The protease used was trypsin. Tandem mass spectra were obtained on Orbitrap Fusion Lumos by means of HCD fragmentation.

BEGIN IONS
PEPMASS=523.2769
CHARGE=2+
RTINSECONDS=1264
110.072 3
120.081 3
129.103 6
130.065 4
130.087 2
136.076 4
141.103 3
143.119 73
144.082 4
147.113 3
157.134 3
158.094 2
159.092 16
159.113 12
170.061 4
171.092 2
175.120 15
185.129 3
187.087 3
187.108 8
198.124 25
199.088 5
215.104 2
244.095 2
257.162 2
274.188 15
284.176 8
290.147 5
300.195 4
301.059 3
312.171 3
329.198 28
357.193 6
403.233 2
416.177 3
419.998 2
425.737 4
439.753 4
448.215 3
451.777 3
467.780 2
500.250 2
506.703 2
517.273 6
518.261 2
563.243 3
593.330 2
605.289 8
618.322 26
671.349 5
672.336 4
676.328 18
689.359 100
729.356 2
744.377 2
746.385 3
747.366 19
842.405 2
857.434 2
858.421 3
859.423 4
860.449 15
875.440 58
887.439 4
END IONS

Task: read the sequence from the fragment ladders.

Since the precursor at m/z 523.2769 has charge 2+, its neutral mass is 1044.539 Da.

y series | from C-terminus | start H2O + H+ (19.018):
y1 175.120: +156.102 = R
y2 274.188: +99.068 = V
y3 403.233: +129.045 = E
y4 517.273: +114.040 = N
y5 618.322: +101.049 = T
y6 689.359: +71.037 = A
y7 875.440: +186.081 = W
Between the last y ion and the whole peptide (MH+): 170.11 = L/I with the terminal +57.02

Record: peptide [Carbamidomethyl]-LWATNEVR, matched; mass 1044.535 Da, calculated. Caveat: nothing in these steps tells L from I.

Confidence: 0.85
Fragment assignments:
m/z 689.359: y6
m/z 143.119: a1
m/z 875.440: y7
m/z 329.198: a2
m/z 618.322: y5
m/z 159.092: immonium W
m/z 175.120: y1
m/z 274.188: y2
m/z 517.273: y4
m/z 357.193: b2
m/z 671.349: y6-18
m/z 672.336: y6-17
m/z 858.421: y7-17
m/z 416.177: int ATNE
m/z 857.434: y7-18
m/z 158.094: y1-17
m/z 500.250: y4-17
m/z 403.233: y3
m/z 257.162: y2-17
m/z 244.095: int NE